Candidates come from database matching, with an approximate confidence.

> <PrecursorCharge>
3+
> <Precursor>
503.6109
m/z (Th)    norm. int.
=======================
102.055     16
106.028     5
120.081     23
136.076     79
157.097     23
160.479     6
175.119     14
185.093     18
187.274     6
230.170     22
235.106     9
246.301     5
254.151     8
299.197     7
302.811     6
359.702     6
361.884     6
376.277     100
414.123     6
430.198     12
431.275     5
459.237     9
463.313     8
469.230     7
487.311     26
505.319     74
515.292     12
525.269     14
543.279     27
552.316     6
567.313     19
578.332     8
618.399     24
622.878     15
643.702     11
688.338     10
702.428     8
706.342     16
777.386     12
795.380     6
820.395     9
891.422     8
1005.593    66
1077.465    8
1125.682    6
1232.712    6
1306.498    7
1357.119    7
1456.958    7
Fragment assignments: 376.277 -> y1, 136.076 -> imm(Y), 505.319 -> y2, 543.279 -> b6, 487.311 -> y2-H2O, 618.399 -> y3, 157.097 -> a2, 230.170 -> cleaved tag, 185.093 -> b2, 706.342 -> b7, 102.055 -> imm(E), 525.269 -> b6-H2O, 777.386 -> b8, 430.198 -> b5, 688.338 -> b7-H2O, 891.422 -> b9
Ranked matches:
- SPSTGLYANLEK[TMT6plex] 0.99
Mods: a TMT 6/10/11-plex tag on K12
Elemental formula: C64[13C]4H110N15[15N]O22
Error: +1.6 ppm
Cleavages seen: 8 of 11
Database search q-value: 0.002
Observed mass: 1507.811 Da
Residues whose order the peaks leave open: S1-P2, S3-G5

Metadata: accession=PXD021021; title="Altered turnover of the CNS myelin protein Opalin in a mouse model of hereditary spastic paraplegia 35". The origin of the sample is Mus musculus. The sample: material: brain myelin; mixed conditions: wild type and FA2H knockout at 6, 13 and 17 months. Enzyme: trypsin. Data acquired on LTQ Orbitrap Velos. Fragments with a clear isotope pattern were recalculated as singly charged ions.